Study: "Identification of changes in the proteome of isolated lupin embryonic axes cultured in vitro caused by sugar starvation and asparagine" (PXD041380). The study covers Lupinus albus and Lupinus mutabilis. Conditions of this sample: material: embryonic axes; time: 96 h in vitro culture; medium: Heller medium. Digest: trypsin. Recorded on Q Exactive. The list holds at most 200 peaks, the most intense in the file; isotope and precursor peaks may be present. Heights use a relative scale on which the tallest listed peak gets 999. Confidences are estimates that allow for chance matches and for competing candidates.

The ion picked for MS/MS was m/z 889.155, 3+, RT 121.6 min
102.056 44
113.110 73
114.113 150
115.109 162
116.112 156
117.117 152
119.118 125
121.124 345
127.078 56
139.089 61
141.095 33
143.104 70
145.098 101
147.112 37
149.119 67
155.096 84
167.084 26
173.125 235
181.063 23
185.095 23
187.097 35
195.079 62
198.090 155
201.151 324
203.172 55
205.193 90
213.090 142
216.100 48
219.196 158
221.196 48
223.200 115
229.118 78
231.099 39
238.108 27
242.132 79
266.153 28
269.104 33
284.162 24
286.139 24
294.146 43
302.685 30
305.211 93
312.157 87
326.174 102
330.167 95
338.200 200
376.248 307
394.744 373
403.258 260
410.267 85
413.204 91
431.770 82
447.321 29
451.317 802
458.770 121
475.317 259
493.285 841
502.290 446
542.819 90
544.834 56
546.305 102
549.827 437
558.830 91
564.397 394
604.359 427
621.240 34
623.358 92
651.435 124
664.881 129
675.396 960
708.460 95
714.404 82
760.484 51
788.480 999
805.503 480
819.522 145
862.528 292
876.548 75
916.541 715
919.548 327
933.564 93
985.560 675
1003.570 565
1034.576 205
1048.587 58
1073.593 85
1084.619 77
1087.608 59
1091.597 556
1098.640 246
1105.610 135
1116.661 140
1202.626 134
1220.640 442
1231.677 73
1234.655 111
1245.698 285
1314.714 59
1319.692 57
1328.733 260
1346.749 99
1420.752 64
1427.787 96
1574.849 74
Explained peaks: 451.32 y1+ +K[+304.2054]; 1116.66 y6+; 558.83 y6++; 1245.70 y7+ +E; 623.36 y7++; 675.40 b3+ +[+304.2054]-DRV; 338.20 b3++; 788.48 b4+ +L; 394.74 b4++; 916.54 b5+ +Q; 458.77 b5++; 1420.75 b9+; 305.21 cleaved tag; 113.11 tag reporter; 114.11 tag reporter; 115.11 tag reporter; 116.11 tag reporter; 117.12 tag reporter; 119.12 tag reporter
Peptide call: [+304.2054]-DRVLQDFIEEQRAYFK[+304.2054] (0.30)
Neutral mass: 2664.443 Da